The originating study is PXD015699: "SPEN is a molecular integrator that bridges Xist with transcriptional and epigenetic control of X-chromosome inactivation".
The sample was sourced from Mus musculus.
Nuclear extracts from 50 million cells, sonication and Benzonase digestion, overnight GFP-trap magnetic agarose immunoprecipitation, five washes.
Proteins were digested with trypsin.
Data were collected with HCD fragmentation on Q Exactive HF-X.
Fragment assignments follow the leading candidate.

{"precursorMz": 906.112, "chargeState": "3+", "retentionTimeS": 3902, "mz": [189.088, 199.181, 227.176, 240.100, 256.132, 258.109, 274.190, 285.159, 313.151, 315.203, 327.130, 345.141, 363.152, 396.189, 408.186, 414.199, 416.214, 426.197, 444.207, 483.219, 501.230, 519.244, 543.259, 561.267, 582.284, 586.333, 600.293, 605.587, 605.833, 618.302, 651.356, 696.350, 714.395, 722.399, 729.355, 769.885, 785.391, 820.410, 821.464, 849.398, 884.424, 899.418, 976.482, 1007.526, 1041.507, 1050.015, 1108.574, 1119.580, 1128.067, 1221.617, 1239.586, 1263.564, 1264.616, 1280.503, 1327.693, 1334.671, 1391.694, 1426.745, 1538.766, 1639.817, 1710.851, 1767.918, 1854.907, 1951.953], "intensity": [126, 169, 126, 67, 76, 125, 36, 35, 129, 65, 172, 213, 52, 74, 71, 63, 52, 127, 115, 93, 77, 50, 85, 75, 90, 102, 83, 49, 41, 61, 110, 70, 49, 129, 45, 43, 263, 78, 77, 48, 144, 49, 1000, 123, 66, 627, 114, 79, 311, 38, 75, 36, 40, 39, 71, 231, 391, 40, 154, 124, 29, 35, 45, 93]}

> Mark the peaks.
y6: 651.356
y7 +A: 722.399
y8 +V: 821.464
y10 +GE: 1007.526
y11 +T: 1108.574
y13 +PE: 1334.671
y14 +G: 1391.694
y14 2+: 696.350
y15 +F: 1538.766
y15 2+: 769.885
y16 +T: 1639.817
y16 2+: 820.410
y17 +A: 1710.851
y19 +SG: 1854.907
y20 +P: 1951.953
y20 2+: 976.482
y21 2+ +F: 1050.015
y23 2+ +GV: 1128.067
y26 2+ +SSV: 1264.616
b2 +ST: 189.088
b4 +SS: 363.152
b6 +VG: 519.244
b7 +V: 618.302
y21-NH3 2+: 1041.507
b3-H2O: 258.109
b4-H2O: 345.141
b5-H2O: 444.207
b6-H2O: 501.230
b7-H2O: 600.293
internal PSGA: 313.151
internal PSGAT: 414.199
internal PSGATF: 561.267

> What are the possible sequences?
STSSVGVFPSGATFGPETGEVAGSGFRK [very high]

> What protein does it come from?
Germinal-center associated nuclear protein (Mcm3ap, Q9WUU9), residues 110 to 137.

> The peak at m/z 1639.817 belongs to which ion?
m/z: 1639.817 | Ion: y16 | Description: the last 16 residues (TFGPETGEVAGSGFRK), charge 1+

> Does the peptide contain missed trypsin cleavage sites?
1 found, after R27.

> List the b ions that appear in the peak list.
b2, b4, b6 and b7.